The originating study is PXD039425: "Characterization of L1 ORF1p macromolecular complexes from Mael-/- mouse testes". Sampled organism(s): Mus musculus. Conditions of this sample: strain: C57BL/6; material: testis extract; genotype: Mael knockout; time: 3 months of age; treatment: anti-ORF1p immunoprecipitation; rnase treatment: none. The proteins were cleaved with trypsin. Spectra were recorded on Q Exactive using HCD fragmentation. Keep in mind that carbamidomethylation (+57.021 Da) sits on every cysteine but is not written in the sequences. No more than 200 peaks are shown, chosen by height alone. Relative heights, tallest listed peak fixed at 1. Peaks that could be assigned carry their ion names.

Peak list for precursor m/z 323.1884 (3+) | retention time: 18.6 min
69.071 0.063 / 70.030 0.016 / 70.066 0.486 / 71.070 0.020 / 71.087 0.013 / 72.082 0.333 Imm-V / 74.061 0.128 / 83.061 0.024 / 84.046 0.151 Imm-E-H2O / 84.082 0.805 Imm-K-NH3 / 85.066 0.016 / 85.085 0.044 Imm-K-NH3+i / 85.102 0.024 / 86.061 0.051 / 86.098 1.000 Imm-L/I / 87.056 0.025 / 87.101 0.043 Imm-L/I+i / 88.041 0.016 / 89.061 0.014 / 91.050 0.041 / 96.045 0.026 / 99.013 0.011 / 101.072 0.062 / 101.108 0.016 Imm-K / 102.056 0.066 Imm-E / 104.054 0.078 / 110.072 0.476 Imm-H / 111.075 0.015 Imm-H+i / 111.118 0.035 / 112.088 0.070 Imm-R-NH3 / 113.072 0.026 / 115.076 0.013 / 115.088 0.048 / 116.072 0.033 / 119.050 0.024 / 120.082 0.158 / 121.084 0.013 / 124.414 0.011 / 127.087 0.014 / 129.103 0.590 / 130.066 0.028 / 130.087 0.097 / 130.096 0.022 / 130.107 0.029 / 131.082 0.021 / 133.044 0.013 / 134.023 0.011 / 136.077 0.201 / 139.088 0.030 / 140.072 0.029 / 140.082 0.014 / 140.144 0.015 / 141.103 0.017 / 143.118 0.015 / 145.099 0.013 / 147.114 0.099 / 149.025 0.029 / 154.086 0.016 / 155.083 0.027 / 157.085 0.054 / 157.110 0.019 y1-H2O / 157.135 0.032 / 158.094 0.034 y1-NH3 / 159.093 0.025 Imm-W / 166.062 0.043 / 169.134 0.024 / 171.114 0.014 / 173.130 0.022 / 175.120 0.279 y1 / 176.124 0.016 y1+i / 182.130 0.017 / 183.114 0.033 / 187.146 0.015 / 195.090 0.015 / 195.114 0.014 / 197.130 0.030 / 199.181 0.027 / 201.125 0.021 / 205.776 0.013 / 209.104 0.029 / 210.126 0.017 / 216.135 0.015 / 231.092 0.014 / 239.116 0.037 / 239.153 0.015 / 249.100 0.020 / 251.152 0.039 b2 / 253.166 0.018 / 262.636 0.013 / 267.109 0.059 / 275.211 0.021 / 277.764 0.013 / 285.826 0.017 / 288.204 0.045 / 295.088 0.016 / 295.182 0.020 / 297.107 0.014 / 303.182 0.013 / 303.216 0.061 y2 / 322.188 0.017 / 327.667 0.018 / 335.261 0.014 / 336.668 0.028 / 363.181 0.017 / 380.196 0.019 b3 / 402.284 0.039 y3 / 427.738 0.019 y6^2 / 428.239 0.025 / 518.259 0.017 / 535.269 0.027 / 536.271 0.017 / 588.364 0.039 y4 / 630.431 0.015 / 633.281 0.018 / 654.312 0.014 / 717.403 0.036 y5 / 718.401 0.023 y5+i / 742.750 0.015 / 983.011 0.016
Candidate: LHEWVKR, probability 99%
PTMs: none
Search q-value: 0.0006
From protein: Constitutive coactivator of PPAR-gamma-like protein 1 (FAM120A, Q6A0A9)
Taxon: Mus musculus
Stretches of unproven order: none